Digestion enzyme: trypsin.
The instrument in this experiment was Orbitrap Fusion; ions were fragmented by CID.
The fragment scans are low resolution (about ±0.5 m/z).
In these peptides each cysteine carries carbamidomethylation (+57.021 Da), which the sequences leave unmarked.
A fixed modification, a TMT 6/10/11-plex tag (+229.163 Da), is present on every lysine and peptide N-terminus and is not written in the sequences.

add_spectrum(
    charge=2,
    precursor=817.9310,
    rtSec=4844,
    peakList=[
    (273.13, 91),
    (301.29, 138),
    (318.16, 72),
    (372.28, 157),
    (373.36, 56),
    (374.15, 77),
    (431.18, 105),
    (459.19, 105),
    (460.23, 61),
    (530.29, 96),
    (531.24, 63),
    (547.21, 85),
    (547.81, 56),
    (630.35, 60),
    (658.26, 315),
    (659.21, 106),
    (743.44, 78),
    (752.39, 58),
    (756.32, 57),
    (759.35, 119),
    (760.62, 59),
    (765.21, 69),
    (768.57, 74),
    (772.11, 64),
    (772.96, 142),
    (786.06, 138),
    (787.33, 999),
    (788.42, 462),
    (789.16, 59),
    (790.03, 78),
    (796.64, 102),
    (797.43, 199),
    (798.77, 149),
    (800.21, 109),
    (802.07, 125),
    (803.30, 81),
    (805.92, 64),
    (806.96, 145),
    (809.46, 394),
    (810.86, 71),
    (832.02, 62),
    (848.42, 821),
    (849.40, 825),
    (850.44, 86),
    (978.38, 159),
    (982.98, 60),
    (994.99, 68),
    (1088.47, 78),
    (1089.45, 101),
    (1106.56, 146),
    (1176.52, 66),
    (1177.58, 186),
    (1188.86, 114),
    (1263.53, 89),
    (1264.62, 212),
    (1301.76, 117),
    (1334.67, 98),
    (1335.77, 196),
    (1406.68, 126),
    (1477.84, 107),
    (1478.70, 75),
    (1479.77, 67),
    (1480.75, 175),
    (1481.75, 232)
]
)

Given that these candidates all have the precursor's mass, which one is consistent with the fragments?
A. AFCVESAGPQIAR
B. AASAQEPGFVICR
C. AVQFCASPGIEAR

B, that is, AASAQEPGFVICR.

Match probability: 0.99
Peaks accounted for:
a1	273.13
b1	301.29
y2-NH3	318.16
b2	372.28
b2 13C	373.36
a3 or y3-NH3	431.18
b3	459.19
b4	530.29
y4	547.21
a5	630.35
b5	658.26
b5 13C	659.21
b6	787.33
b6 13C	788.42
y7	848.42
y10	1176.52
y11	1263.53
y12	1334.67